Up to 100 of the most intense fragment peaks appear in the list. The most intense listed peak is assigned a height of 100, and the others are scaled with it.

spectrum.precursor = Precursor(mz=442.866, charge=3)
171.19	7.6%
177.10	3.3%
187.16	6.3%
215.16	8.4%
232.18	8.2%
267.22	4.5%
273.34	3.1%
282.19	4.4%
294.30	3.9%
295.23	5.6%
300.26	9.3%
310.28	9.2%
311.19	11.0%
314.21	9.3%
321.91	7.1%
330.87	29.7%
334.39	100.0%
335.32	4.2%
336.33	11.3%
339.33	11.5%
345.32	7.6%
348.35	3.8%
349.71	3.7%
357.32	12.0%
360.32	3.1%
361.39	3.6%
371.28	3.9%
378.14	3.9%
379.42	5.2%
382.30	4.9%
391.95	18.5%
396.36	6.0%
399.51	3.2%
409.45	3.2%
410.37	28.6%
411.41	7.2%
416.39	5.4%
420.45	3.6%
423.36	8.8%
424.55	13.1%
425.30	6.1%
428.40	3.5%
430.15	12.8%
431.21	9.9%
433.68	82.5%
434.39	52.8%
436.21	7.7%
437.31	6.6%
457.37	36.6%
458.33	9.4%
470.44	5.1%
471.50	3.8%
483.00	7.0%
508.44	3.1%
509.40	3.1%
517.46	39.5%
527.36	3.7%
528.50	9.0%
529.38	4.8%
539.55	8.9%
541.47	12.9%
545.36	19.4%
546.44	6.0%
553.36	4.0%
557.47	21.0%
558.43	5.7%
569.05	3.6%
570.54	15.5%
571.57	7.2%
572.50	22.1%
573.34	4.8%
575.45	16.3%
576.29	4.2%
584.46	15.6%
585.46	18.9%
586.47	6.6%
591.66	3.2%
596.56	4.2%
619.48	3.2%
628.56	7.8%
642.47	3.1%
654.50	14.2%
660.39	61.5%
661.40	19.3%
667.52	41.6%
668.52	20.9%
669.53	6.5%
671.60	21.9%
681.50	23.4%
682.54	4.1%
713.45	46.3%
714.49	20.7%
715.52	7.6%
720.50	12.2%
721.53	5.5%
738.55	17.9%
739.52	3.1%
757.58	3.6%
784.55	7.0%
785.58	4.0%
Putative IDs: {"KGDDEDPFEFK": 0.95}
Molecular formula: C59H83N13O22
Explained intensity: 31%
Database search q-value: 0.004
Neutral mass: 1325.576 Da
Order taken from the database: K1-D4, F10-K11
Marked peaks:
* 294.30 = y2
* 330.87 = b6^2
* 334.39 = y5^2
* 391.95 = y6^2
* 416.39 = b4
* 423.36 = y3
* 517.46 = b9^2
* 545.36 = b5
* 546.44 = b5 M+1
* 570.54 = y4
* 660.39 = b6
* 661.40 = b6 M+1
* 667.52 = y5
* 668.52 = y5 M+1

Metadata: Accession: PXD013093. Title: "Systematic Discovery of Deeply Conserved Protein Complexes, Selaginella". The sample under study is from Selaginella moellendorffii. The sample: run type: fraction series; material: green tissue; extract: native protein extract, size exclusion chromatography; fraction: SEC fraction 20. enzyme=trypsin. Which instrument? Orbitrap Fusion Lumos. The fragment scans are low resolution (about ±0.5 m/z).